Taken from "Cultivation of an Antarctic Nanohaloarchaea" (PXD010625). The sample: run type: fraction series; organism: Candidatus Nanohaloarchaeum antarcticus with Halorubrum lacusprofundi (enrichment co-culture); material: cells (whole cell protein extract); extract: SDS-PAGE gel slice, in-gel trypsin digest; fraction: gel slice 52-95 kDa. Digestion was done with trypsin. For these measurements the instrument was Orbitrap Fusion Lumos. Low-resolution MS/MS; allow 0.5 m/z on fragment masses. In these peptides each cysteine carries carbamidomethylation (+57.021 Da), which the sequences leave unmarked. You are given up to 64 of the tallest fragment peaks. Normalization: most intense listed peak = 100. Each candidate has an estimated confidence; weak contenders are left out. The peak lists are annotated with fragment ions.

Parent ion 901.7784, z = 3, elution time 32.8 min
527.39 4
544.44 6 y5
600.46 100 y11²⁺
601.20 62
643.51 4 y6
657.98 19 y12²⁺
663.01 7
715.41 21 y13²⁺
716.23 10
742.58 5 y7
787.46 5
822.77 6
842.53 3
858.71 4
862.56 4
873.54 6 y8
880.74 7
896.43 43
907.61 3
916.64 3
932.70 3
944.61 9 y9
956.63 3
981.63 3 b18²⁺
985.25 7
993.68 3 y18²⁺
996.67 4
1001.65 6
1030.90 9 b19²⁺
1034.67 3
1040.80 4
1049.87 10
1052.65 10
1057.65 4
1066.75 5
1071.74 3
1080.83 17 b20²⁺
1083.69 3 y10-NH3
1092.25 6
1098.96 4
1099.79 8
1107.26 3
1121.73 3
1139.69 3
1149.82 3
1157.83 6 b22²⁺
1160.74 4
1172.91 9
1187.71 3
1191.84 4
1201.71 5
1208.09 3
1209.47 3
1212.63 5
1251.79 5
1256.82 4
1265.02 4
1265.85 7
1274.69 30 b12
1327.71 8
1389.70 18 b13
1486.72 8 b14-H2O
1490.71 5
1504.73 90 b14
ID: EAAAFVEGREVDDDVRAMVVPGSQR
Confidence in the match: 0.99
Calculated mass: 2702.3082 Da
Cleavages seen: 10 of 24
Neutral mass: 2702.313 Da
Stretches of unproven order: E1-E7, G8-D12, V15-R16, P21-G22, S23-R25